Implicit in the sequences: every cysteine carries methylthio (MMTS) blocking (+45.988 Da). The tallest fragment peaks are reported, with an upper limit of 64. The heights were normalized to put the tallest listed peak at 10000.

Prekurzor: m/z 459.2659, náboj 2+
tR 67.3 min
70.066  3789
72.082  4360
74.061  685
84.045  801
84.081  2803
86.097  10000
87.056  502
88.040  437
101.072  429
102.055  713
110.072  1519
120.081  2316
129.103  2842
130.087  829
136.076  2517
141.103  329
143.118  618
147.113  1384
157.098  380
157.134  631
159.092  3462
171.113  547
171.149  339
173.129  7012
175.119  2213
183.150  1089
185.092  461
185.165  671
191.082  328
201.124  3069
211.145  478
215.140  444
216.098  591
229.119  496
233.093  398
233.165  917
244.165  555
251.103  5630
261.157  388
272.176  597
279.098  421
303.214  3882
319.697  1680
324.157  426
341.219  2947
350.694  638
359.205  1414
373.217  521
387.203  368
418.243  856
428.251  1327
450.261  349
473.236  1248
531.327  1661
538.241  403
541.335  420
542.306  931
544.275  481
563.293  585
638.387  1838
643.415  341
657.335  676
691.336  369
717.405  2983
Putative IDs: {"SLWLDKR": 0.98}
Modified residues: none
Explained intensity: 44%
Source protein: tRNA (guanosine(18)-2'-O)-methyltransferase (TRM3, Q07527)
Order not shown by the fragments: S1-L2
Peak labels: 84.08 -> K-NH3 immonium; 86.10 -> L/I immonium; 88.04 -> D immonium; 159.09 -> W immonium; 173.13 -> a2; 175.12 -> y1; 201.12 -> b2; 229.12 -> internal-LD; 303.21 -> y2; 350.69 -> y5-NH3++; 359.21 -> y5++; 387.20 -> b3; 418.24 -> y3; 450.26 -> precursor-H2O++; 531.33 -> y4; 717.41 -> y5

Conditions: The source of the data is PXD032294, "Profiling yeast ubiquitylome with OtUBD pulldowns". The sample under study is from Saccharomyces cerevisiae. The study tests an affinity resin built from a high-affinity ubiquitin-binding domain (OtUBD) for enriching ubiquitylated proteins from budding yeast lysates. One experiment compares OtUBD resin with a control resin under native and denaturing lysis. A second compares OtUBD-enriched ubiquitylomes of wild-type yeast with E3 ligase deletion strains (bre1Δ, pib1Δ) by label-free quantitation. Yeast grown in YPD to mid-log phase and lysed by cryogrinding with NEM. Lysate was native or urea-denatured, then pulled down with OtUBD or control resin and eluted with glycine pH 2.5. Proteins were MMTS-alkylated, trypsin-digested and analysed by LC-MS/MS on a Q Exactive. Enzyme used for proteolysis: trypsin. MS used: Q Exactive.